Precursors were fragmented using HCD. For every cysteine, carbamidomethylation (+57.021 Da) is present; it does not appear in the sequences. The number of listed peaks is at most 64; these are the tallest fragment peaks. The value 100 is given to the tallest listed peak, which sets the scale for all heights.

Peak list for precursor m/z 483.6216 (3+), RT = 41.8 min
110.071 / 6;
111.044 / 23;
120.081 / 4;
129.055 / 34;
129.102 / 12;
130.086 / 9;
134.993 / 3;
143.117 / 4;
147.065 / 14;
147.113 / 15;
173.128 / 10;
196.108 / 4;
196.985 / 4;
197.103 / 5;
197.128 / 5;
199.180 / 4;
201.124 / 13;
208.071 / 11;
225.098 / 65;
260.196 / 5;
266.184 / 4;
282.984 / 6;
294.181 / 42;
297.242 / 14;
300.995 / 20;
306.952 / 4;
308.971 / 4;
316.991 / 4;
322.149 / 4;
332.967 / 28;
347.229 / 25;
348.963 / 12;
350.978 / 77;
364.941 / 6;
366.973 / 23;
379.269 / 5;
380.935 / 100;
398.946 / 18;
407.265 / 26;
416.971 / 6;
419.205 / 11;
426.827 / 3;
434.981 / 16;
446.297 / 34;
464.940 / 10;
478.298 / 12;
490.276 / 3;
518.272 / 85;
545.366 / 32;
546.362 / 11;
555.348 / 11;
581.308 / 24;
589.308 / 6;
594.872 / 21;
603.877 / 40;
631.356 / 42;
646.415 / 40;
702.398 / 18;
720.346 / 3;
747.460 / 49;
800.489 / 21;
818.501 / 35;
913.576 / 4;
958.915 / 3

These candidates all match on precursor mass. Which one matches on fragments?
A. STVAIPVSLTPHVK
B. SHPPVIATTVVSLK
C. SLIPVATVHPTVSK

Best fit: B
In terms of matched b and y ions, the counts are 1 for A, 14 for B and 2 for C.

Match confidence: almost certain
Fragment annotation:
110.071,imm(H)
129.102,y1-H2O
130.086,y1-NH3
147.113,y1
173.128,internal TV-CO
197.103,a2
197.128,internal PV
201.124,internal TV
225.098,b2
260.196,y2
294.181,internal PPV
322.149,b3
347.229,y3
407.265,internal PPVI
419.205,b4
446.297,y4
490.276,a5
518.272,b5
545.366,y5
555.348,y11-H2O^2
603.877,y12-H2O^2
631.356,b6
646.415,y6
702.398,b7
747.460,y7
800.489,y8-H2O
818.501,y8
913.576,y9-H2O